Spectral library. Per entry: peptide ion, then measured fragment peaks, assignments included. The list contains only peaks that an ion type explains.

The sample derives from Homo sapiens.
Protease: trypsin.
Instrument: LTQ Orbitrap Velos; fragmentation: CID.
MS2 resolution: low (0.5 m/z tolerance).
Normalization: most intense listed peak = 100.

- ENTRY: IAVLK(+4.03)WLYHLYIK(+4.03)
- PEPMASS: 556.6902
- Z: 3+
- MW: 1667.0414
Product m/z	INTENSITY	Annotation
185.13	9	b2+
468.28	7	y7-H2O++
495.26	39	y11+++
519.36	35	y12+++
529.27	11	b5+
570.52	10	y8++
636.15	25	y9++
677.22	27	y5+
692.63	27	y10++
702.96	15	b11++
742.61	100	y11++
777.75	66	y12++
840.49	12	y6+
841.48	7	y6+ M+1
1139.59	12	y8+
Confidence in the match: 99%

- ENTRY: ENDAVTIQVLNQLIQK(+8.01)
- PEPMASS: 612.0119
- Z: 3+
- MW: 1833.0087
Product m/z	INTENSITY	Annotation
283.18	14	y2+
341.05	26	b3-H2O+
396.31	41	y3+
412.14	47	b4-H2O+
485.63	14	b9++
509.19	35	y4+
511.14	33	b5-H2O+
512.19	14	b5-H2O+ M+1
546.34	33	y9++
637.39	21	y5+
653.20	22	y11++
663.38	32	b12++
702.99	38	y12++
719.74	18	b13++
725.28	14	b7-H2O+
726.22	19	b7-NH3+
734.31	20	y6-NH3+
743.37	13	b7+
751.40	100	y6+
752.50	25	y6+ M+1
776.60	38	b14++
840.59	22	b15++
864.44	57	y7+
865.43	23	y7+ M+1
871.33	21	b8+
952.44	15	b9-H2O+
963.58	16	y8+
970.41	26	b9+
Confidence in the match: 99%